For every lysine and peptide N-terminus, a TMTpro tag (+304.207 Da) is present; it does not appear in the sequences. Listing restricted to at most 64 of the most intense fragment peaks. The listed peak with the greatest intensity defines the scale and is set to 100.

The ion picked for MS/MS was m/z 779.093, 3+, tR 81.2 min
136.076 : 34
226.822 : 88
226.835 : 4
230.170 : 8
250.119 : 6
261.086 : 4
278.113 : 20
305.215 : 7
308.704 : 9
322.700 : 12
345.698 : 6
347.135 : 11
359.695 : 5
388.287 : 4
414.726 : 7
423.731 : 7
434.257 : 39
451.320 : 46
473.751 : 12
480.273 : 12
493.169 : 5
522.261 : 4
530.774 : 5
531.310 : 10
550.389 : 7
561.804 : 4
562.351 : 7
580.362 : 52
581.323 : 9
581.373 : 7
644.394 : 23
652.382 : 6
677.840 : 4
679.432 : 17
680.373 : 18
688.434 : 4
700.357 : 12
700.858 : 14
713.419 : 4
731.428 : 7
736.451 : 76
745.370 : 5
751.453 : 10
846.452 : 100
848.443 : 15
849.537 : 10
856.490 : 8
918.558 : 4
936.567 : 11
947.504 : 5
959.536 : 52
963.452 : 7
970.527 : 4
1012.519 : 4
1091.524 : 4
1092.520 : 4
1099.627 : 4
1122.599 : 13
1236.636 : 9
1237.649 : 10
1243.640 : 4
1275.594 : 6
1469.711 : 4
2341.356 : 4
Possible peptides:
#1 EPISDIYNYSIGVEK, near certain, 99%
Modifications: only the fixed ones
Formula: C94[13C]14H169N19[15N]4O33
Share of listed intensity explained: 61%
Cleavages seen: 14 of 14
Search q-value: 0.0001
Protein: Putative Flp pilus-assembly TadG-like N-terminal domain-containing protein (Bd0148, Q6MRD9)
Species: Bdellovibrio bacteriovorus
Order not shown by the fragments: none
Identified fragments: b5 846.45 | y4 736.45 | b6 959.54 | y2 580.36 | y1 451.32 | b1 434.26 | imm. Y 136.08 | b3 644.39 | int. YN 278.11 | y3 679.43 | b7 1122.60 | y6 936.57 | b2 531.31 | b8 isotope 1237.65 | y5 849.54 | b8 1236.64 | b4 731.43 | cleaved tag 305.22 | y2-H2O 562.35 | int. YN-CO 250.12 | y6-H2O 918.56 | b10-NH3 1469.71 | b4-H2O 713.42 | y7 1099.63
Looks chimeric with: ATQAGDVFSWNGPVVEVTR (3+, m/z 779.74): b6 848.44 | y8 856.49 | b7 947.50 | y9 970.53 | y11 1243.64

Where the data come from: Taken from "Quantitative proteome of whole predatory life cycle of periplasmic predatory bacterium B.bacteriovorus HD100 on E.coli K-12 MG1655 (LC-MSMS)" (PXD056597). The sample originates from Bdellovibrio bacteriovorus HD100. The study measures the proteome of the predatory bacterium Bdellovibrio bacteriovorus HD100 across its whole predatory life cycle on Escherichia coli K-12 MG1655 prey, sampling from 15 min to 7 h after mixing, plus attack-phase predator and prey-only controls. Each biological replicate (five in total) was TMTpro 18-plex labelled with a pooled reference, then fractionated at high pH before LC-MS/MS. Sample details: strain: HD100 and K-12 MG1655; material: cell pellet; genotype: wild type; medium: Ca/HEPES buffer. The digesting enzyme was trypsin. Data were collected on Orbitrap Fusion Lumos.